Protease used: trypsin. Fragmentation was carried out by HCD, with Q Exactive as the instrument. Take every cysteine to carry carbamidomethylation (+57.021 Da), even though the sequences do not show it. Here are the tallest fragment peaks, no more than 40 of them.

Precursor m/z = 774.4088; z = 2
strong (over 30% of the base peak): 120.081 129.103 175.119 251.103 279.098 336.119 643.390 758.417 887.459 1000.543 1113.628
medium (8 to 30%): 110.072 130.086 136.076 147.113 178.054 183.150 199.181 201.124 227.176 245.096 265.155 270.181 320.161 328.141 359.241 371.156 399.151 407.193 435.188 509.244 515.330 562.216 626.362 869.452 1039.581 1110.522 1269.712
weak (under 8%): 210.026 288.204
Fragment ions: 336.119: b3 | 1113.628: y10 | 1000.543: y9 | 279.098: b2 | 251.103: a2 | 643.390: y6 | 887.459: y8 | 175.119: y1 | 758.417: y7 | 136.076: immonium Y | 407.193: a4 | 435.188: b4 | 359.241: y3 | 199.181: int LL-CO | 1269.712: y12 | 227.176: int LL | 515.330: y5 | 270.181: int GVL | 626.362: y6-NH3 | 869.452: y8-H2O | 320.161: int YGV | 288.204: y2
Potential peptides:
1. DYGVLLEDQGVALR (99%)
Elemental formula: C68H110N18O23
Calculated monoisotopic mass: 1546.7991 Da
Intensity explained: 73%
Backbone bonds with an ion: 11 of 13
Residues whose order the peaks leave open: D1-Y2, G10-V11